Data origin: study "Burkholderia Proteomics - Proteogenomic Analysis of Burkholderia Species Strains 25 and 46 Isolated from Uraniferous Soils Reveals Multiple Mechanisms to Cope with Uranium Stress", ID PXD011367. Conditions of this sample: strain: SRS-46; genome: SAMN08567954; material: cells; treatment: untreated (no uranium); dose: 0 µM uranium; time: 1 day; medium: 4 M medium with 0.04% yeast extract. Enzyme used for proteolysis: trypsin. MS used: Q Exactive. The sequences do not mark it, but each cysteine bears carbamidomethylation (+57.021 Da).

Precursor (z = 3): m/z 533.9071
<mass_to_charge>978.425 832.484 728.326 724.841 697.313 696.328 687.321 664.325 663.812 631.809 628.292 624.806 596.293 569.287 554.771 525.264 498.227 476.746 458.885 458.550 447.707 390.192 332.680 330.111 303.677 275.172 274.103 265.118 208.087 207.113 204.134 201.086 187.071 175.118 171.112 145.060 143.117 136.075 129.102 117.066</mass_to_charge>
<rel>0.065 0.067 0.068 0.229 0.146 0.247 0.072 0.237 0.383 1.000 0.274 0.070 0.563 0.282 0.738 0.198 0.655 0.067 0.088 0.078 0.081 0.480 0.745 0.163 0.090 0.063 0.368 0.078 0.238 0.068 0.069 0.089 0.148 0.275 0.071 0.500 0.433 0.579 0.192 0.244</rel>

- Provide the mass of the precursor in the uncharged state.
  Neutral mass = 3 × (m/z − 1.00728) = 1598.699 Da.

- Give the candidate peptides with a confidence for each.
  SGEAM[+15.9949]ITDDFGRER - high

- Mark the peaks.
  y1 +R	175.118
y5++	332.680
y6++ +D	390.192
y7++ +D	447.707
y8++ +T	498.227
y9++ +I	554.771
y10++ +M[+15.9949]	628.292
y11++ +A	663.812
y12++ +E	728.326
b2 +SG	145.060
b3 +E	274.103
y8-NH3	978.425
y10-CH4SO++	596.293
y11-CH4SO++	631.809
y12-CH4SO++	696.328
a2	117.066
GE internal	187.071
EA internal	201.086

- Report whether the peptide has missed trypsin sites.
  Cleavage was missed after R12, for a total of 1.

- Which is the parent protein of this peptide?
  DNA-directed RNA polymerase subunit beta' (rpoC, A0A2S8I1R0, Burkholderia cepacia), residues 985 to 998.